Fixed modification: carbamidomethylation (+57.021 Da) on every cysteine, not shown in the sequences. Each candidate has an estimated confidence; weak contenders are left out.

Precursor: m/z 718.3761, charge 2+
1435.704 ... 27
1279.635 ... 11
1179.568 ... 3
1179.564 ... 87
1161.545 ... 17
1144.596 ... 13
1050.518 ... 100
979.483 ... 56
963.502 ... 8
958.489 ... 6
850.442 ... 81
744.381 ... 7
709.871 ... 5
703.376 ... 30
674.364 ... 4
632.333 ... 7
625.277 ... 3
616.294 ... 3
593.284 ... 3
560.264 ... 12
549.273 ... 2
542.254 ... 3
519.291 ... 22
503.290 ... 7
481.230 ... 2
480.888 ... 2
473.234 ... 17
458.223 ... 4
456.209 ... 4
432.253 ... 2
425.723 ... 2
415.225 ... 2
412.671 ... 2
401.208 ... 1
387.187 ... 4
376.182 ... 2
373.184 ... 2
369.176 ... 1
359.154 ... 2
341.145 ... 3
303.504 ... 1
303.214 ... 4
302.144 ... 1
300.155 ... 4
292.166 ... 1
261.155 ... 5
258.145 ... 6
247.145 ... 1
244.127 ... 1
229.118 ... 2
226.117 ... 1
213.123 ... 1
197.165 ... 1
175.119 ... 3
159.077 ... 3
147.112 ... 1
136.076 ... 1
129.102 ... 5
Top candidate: KYSVDVALSPDNK
Confidence: firm
Also possible: none in contention
Formula: C63H102N16O22
Calculated monoisotopic mass: 1434.7355 Da
Share of listed intensity explained: 16%
Bonds covered: 9 of 12
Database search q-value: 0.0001
Organism: Chlamydomonas reinhardtii
Observed mass: 1434.738 Da
Peak identities: 473.234 y4, 1144.596 y11, 560.264 y5, 963.502 b9, 744.381 y7, 958.489 y9, 129.102 y1-H2O, 261.155 y2, 709.871 parent-NH3^2, 456.209 y4-NH3, 674.364 b6-H2O, 593.284 b5, 542.254 y5-H2O, 376.182 y3, 359.154 y3-NH3, 244.127 y2-NH3, 136.076 immonium Y, 292.166 b2, 147.112 y1
Another precursor seems to contribute: SAVEAEFAEAEKR, charge 2, m/z 718.85; its peaks: 159.077 b2, 175.119 y1, 258.145 b3, 303.214 y2, 387.187 b4, 432.253 y3, 458.223 b5, 503.290 y4, 632.333 y5, 703.376 y6, 850.442 y7, 979.483 y8, 1050.518 y9, 1179.564 y10

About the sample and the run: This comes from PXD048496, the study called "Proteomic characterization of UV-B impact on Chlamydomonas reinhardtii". Biological source: Chlamydomonas reinhardtii. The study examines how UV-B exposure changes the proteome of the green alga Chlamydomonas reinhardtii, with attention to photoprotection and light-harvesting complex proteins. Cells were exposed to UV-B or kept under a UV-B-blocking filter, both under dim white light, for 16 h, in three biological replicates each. Experimental condition: material: cells, membrane-enriched pellet; treatment: control (UV-B blocked); time: 16 h; medium: High Salt Medium. Proteins were cut into peptides with trypsin. Spectra were acquired on Q Exactive HF.